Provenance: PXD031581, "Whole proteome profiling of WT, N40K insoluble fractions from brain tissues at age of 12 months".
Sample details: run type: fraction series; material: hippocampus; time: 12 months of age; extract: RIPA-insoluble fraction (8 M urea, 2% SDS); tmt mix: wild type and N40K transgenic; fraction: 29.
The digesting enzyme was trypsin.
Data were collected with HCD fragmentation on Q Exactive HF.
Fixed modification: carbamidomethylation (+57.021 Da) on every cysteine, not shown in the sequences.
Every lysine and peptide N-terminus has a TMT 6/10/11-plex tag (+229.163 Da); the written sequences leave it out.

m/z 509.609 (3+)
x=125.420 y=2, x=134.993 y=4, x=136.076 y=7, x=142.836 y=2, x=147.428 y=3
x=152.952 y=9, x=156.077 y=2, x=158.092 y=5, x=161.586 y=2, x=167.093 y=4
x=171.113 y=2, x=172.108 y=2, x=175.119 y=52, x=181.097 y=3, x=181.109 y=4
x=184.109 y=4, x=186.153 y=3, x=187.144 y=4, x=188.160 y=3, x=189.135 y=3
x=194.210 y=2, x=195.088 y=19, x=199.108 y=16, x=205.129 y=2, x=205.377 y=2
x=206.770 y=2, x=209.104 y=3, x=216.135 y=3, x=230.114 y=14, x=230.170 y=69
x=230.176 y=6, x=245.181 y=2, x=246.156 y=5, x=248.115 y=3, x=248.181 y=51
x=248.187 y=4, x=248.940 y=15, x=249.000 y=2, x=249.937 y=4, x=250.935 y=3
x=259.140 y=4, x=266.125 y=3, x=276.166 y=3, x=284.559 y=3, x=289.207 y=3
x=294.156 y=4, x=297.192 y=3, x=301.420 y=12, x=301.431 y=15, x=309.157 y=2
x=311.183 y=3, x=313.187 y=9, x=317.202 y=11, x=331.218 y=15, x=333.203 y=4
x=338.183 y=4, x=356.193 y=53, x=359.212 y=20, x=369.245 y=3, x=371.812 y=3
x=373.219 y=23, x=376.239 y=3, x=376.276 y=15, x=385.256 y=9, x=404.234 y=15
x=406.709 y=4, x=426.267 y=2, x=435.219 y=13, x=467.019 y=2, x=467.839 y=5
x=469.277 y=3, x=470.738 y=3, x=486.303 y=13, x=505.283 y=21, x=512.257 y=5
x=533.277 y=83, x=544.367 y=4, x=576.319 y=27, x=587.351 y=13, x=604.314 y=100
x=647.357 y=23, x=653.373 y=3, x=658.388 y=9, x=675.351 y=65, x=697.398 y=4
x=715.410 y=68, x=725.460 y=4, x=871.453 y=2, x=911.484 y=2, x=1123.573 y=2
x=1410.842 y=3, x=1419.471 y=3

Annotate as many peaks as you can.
{"175.119": "y(1)", "276.166": "y(2)", "373.219": "y(3)", "486.303": "y(4)", "587.351": "y(5)", "658.388": "y(6)", "715.410": "y(7)", "317.202": "b(1)", "404.234": "b(2)", "533.277": "b(3)", "604.314": "b(4)", "675.351": "b(5)", "406.709": "b(6)^2+", "435.219": "b(7)^2+", "470.738": "b(8)^2+", "158.092": "y(1)-NH3", "259.140": "y(2)-NH3", "356.193": "y(3)-NH3", "469.277": "y(4)-NH3", "697.398": "y(7)-H2O", "512.257": "b(9)-H2O^2+", "289.207": "a(1)", "376.239": "a(2)", "505.283": "a(3)", "576.319": "a(4)", "647.357": "a(5)", "167.093": "int. HG-CO", "171.113": "int. PT-CO", "181.097": "int. PT-H2O", "181.109": "int. AH-CO", "195.088": "int. HG", "199.108": "int. PT", "209.104": "int. AH", "230.114": "int. GAT", "266.125": "int. AHG", "230.170": "cleaved tag"}

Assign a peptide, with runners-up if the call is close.
SSEAAHGATLPTR - 0.99

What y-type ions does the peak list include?
y1, y2, y3, y4, y5, y6 and y7.